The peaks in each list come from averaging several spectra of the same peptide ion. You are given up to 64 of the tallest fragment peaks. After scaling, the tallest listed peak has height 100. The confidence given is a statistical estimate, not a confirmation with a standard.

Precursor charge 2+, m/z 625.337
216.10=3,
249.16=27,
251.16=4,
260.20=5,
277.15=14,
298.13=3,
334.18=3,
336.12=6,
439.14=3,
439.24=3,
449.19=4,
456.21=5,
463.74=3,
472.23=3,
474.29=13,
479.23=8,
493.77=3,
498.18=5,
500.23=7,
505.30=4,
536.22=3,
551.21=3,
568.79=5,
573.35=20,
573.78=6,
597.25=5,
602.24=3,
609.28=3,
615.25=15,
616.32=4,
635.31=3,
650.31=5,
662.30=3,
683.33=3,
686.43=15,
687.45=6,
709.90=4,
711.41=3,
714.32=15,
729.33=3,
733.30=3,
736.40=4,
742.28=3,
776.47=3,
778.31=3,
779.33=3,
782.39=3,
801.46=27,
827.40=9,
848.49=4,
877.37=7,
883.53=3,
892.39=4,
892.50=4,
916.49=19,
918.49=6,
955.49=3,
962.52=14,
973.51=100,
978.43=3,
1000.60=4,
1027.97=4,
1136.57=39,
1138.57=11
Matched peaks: 260.20: y2 +LK, 474.29: y4 +DV, 573.35: y5 +V, 686.43: y6 +L, 801.46: y7 +D, 916.49: y8 +D, 973.51: y9 +G, 1136.57: y10 +Y, 568.79: y10 2+, 277.15: b2 +LY, 334.18: b3 +G, 449.19: b4 +D, 955.49: y9-H2O, 249.16: a2, 616.32: precursor-H2O 2+, 336.12: int. YGD
Peptide: LYGDDLVDVLK, firm
Calculated monoisotopic mass: 1248.6602 Da
Intensity explained: 57%
Backbone bonds with an ion: 8 of 10
Residues the ladder does not order: D8-V9, L10-K11

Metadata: The sample was obtained from Zea mays. Which fragmentation method? CID.